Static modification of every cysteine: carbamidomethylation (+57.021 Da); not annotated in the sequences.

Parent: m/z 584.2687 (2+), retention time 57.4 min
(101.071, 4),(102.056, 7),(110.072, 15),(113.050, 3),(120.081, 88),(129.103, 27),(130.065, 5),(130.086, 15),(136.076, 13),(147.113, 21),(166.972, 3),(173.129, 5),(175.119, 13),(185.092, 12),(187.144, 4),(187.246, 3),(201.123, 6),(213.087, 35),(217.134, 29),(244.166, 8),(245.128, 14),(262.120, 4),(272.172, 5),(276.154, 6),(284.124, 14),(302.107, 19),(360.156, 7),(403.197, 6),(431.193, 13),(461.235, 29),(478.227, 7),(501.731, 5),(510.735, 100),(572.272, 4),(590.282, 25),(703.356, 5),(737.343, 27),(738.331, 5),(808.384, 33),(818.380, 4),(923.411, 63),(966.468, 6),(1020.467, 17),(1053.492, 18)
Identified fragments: 147.113 -> y1 +K | 276.154 -> y2 +E | 461.235 -> y4 +GQ | 590.282 -> y5 +E | 737.343 -> y6 +F | 808.384 -> y7 +A | 923.411 -> y8 +D | 1020.467 -> y9 +P | 510.735 -> y9 2+ | 245.128 -> b2 +FP | 360.156 -> b3 +D | 431.193 -> b4 +A | 129.103 -> y1-H2O | 130.086 -> y1-NH3 | 572.272 -> y5-H2O | 501.731 -> y9-H2O 2+ | 217.134 -> a2 | 403.197 -> a4 | 185.092 -> internal PD-CO | 213.087 -> internal PD | 284.124 -> internal PDA | 101.071 -> immonium Q | 102.056 -> immonium E | 120.081 -> immonium F
Peptide candidates:
- FPDAFEGQEK, 0.99
Modified residues: none; Calculated mass: 1166.5244 Da; Mass error: -1.3 ppm; Intensity explained: 80%; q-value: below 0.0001; Order not shown by the fragments: G7-Q8

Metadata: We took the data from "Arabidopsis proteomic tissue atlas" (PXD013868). Sample: Arabidopsis thaliana. Recorded for this sample: strain: Columbia-0; genotype: wild type. Digestion of the proteins employed trypsin. Measured on Q Exactive HF (HCD).